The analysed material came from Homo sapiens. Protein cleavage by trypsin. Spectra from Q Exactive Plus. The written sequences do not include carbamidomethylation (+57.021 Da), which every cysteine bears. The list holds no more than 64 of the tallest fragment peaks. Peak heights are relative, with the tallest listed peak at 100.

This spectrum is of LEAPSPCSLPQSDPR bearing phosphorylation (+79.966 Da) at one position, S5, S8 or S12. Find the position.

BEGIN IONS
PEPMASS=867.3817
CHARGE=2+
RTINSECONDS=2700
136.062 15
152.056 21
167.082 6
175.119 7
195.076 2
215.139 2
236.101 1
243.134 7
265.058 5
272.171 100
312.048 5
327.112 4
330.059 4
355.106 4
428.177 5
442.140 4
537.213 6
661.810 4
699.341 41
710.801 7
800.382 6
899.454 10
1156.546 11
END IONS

The modification lies on S5, hence LEAPS[+79.9663]PCSLPQSDPR. Judged by y_8 at 899.454 and y_10 at 1156.546, the fit is to S5 and not to S8. Putting the modification on S5 matches y_6 at 699.341, y_8 at 899.454 and y_10 at 1156.546; putting it on S12 does not.

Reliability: very strong
Peak annotations: 175.119 [y_1] | 215.139 [a_2] | 243.134 [b_2] | 265.058 [int PS[+79.9663]] | 272.171 [y_2] | 428.177 [int PQSD] | 661.810 [y_12-H3PO4 2+] | 699.341 [y_6] | 710.801 [y_12 2+] | 899.454 [y_8] | 1156.546 [y_10]